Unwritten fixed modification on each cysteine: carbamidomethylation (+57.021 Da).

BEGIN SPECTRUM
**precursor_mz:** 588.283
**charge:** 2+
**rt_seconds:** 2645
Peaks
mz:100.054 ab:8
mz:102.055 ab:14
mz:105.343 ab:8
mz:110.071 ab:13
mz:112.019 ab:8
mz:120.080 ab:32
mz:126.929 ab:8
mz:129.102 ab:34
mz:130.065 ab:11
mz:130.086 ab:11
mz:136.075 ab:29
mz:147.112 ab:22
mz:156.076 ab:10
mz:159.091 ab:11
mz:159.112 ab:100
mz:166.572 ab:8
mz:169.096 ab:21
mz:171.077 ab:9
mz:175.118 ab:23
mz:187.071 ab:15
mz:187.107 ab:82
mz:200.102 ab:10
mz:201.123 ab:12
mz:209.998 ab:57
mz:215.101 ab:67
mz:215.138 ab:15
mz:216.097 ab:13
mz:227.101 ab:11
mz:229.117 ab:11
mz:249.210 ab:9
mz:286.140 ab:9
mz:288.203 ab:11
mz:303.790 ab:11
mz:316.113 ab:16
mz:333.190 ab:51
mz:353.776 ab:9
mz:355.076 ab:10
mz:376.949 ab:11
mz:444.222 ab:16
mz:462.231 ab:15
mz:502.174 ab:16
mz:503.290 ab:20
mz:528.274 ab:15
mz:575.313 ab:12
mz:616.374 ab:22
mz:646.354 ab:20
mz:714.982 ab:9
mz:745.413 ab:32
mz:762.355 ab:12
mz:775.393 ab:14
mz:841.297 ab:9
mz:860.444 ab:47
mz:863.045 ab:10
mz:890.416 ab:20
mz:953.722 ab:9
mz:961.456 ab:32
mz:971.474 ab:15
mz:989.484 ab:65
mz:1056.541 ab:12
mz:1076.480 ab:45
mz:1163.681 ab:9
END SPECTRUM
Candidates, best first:
- VDADEALEWK (0.99)
Calculated mass: 1174.5506 Da
Intensity explained: 38%
Cleavages seen: 9 of 9
Neutral mass: 1174.551 Da
Peak assignments:
| m/z | ion |
|---|---|
| 187.107 | a2 |
| 215.101 | b2 |
| 333.190 | y2 |
| 1076.480 | y9 |
| 129.102 | y1-H2O |
| 961.456 | y8 |
| 147.112 | y1 |
| 890.416 | y7 |
| 646.354 | y5 |
| 316.113 | int. ADE |
| 444.222 | y3-H2O |
| 462.231 | y3 |
| 102.055 | E immonium |
| 775.393 | y6 |
| 575.313 | y4 |
| 159.091 | W immonium |
| 130.086 | y1-NH3 |
| 286.140 | b3 |

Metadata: The sample was sourced from Actinia fragacea. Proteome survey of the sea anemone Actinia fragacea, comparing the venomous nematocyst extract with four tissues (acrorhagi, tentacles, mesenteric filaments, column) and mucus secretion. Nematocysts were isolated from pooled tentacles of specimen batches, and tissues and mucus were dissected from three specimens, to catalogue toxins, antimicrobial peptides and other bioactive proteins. Digestion protease: trypsin. The mass spectrometer used for acquisition was Q Exactive HF.